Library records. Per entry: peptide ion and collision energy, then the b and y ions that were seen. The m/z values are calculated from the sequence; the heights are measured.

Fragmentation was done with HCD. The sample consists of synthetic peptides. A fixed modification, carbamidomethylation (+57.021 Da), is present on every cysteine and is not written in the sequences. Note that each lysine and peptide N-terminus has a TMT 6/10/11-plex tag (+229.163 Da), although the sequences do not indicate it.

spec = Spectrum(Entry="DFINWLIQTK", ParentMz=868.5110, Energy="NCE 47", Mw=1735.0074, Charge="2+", ions={345.197: (100.0, "b1"), 376.276: (22.0, "y1"), 477.323: (16.0, "y2"), 492.266: (60.0, "b2"), 605.350: (33.0, "b3"), 719.393: (61.0, "b4"), 831.550: (3.0, "y5"), 905.472: (15.0, "b5"), 1018.556: (5.0, "b6"), 1131.672: (1.0, "y7")})

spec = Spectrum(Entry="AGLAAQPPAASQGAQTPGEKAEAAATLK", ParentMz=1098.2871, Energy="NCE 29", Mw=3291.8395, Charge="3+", ions={301.207: (5.6, "b1"), 376.276: (11.1, "y1"), 471.313: (11.1, "b3"), 542.350: (16.7, "b4"), 590.407: (5.6, "y3"), 613.387: (27.8, "b5"), 680.932: (5.6, "y9++"), 741.446: (100.0, "b6"), 803.519: (5.6, "y6"), 822.490: (38.9, "y12++"), 873.014: (11.1, "y13++"), 1001.073: (5.6, "y16++"), 1003.599: (5.6, "y8"), 1006.588: (5.6, "b9"), 1108.618: (5.6, "y18++"), 1144.137: (5.6, "y19++"), 1228.182: (11.1, "y21++"), 1276.708: (94.4, "y22++"), 1411.774: (5.6, "y25++"), 1643.973: (16.7, "y12")})

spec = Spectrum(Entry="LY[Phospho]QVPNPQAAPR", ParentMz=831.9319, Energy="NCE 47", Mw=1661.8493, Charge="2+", ions={175.119: (54.0, "y1"), 272.172: (72.0, "y2"), 343.209: (24.0, "y3"), 343.254: (99.0, "b1"), 414.246: (28.0, "y4"), 542.305: (5.0, "y5"), 586.284: (68.0, "b2"), 639.357: (44.0, "y6"), 714.343: (100.0, "b3"), 753.400: (4.0, "y7"), 813.411: (57.0, "b4"), 850.453: (46.0, "y8"), 949.521: (8.0, "y9"), 1024.507: (16.0, "b6"), 1077.580: (4.0, "y10")})